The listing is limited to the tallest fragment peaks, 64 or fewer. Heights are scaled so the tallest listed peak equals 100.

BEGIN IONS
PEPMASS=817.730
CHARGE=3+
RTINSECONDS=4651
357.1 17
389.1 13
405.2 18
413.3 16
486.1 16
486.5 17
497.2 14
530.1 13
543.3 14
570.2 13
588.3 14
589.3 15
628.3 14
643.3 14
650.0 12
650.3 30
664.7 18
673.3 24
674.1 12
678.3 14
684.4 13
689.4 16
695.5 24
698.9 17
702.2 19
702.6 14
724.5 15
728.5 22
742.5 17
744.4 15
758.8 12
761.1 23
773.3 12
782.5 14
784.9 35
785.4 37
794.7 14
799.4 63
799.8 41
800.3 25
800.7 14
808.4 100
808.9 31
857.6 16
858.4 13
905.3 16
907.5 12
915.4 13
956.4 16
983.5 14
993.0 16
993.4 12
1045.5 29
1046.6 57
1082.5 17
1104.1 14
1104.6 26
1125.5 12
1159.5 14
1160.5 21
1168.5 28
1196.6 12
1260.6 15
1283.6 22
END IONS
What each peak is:
- y3, 389.1
- y6, 728.5
- y7, 857.6
- y8, 956.4
- y10, 1168.5
- y11^2, 628.3
- b11, 1196.6
- b12, 1283.6
- b18^2, 983.5
- y21^3 or y14^2, 784.9
Sequences that fit:
  VEEAKLDPQDASPDVELEPVDR: 0.90
Mods: none | Monoisotopic mass: 2450.1813 Da | Explained intensity: 15% | Backbone bonds with an ion: 7 of 21 | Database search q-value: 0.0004 | Source protein: N-acetyltransferase domain-containing protein (AB1Y20_003343, A0AB34JE80) | Precursor neutral mass: 2450.168 Da | Stretches of unproven order: V1-A11, P13-D14, L17-E18, V20-R22

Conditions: The sample was taken from Prymnesium parvum. Conditions of this sample: strain: 12B1; material: lyophilized cell pellet; extract: tryptic peptides (urea/SDS lysate). Proteins were subjected to digestion with trypsin. Instrument: Orbitrap Fusion (fragmentation by CID). Fragments were measured at unit resolution, so match them within 0.5 m/z.